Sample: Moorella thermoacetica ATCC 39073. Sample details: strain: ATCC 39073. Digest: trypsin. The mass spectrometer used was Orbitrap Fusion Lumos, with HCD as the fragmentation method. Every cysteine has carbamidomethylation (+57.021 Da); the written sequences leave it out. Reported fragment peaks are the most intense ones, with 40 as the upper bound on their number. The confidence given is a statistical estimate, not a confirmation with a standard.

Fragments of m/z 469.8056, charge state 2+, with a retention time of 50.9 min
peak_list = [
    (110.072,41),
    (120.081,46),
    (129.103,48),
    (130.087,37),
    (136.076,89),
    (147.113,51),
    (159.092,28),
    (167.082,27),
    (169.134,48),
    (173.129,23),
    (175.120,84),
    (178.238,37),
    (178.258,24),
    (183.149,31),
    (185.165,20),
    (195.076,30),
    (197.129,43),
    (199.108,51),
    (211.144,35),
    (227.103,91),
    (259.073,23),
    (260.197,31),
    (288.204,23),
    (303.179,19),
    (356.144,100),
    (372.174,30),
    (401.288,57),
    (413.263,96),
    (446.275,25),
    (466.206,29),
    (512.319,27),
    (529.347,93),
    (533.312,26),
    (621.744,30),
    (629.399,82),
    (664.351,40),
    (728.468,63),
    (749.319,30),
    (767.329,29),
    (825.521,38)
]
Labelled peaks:
  413.263 y8²⁺
  629.399 y6
  728.468 y7
  147.113 y1
  129.103 y1-H2O
  825.521 y8
  130.087 y1-NH3
  211.144 b2
  183.149 a2
Best candidate: LPVGLLAQK
Assignment confidence: confident
Other candidates: none found
Mods: none
Calculated mass: 937.5961 Da
Precursor mass error: +0.6 ppm
Explained intensity: 27%
Backbone bonds with an ion: 4 of 8
Source protein: ABC transporter related protein (Moth_2059, Q2RGT4)
Species: Moorella thermoacetica
Neutral mass: 937.597 Da
Probably mixed in: NVHDVDSLQLIR, 3+, precursor 470.26. Ions: y1 175.120, y2 288.204, y3 401.288, b4 466.206, y4 529.347, b7 767.329